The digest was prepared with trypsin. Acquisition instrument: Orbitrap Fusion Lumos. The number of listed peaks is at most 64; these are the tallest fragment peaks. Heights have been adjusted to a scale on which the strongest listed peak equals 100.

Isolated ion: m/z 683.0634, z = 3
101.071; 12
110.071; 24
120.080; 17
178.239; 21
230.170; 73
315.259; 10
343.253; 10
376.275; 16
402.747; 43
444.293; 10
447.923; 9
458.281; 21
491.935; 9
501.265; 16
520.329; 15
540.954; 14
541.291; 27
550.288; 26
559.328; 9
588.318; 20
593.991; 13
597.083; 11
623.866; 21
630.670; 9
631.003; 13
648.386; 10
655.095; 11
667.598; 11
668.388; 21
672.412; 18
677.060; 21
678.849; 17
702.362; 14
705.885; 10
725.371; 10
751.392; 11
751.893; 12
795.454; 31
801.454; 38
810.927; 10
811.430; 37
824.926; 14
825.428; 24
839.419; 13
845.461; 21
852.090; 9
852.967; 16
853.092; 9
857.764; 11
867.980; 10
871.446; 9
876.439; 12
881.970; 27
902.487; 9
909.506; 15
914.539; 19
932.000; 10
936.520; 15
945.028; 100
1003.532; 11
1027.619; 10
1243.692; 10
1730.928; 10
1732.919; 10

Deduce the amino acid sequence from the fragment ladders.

The precursor's neutral mass is 2046.168 Da, given m/z 683.0634 and charge 3+.

y series, C-terminal residue first, counted from water plus a proton (19.018):
y1 376.275: +357.257 = K(+229.16)
y3 520.329: +144.054 = a gap, perhaps G + S
y4 648.386: +128.057 = Q
The gap from the last y ion to the whole peptide (MH+) is 1398.79, which corresponds to a gap, left open

Here is the b series, read from the N-terminus and starting from a proton (1.007):
b1 343.253: +342.246 = L/I with the terminal +229.16
b2 458.281: +115.028 = D
b3 559.328: +101.047 = T
b4 672.412: +113.084 = L/I
b5 801.454: +129.042 = E
b6 914.539: +113.085 = L/I
b7 1027.619: +113.080 = L/I
b9 1243.692: +216.073 = a gap, perhaps D + T, or E + S

Given the precursor mass, the b ion at 1243.692 and the y ion at 648.386 break bonds that are 156.10 apart: R

Combined: [TMT6plex]-LDTLELL(216.073 Da)RQ(144.054 Da)K[TMT6plex]. These steps give only the mass of each gap. L = Leu or Ile.

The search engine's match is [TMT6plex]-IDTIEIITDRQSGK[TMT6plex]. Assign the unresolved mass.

- TD: calculated 216.075, observed 216.073
- SG: calculated 144.053, observed 144.054
Its calculated mass is 2046.173 Da, and the precursor gives 2046.168.

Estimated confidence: confident
Ions assigned:
101.071 → imm. Q
230.170 → cleaved tag
315.259 → a1
343.253 → b1
376.275 → y1
402.747 → y5 2+
458.281 → b2
520.329 → y3
559.328 → b3
623.866 → y9 2+
648.386 → y4
672.412 → b4
677.060 → precursor-H2O 3+
795.454 → y12 2+
801.454 → b5
852.967 → y13 2+
902.487 → y6-NH3
914.539 → b6
1003.532 → y7-NH3
1027.619 → b7
1243.692 → b9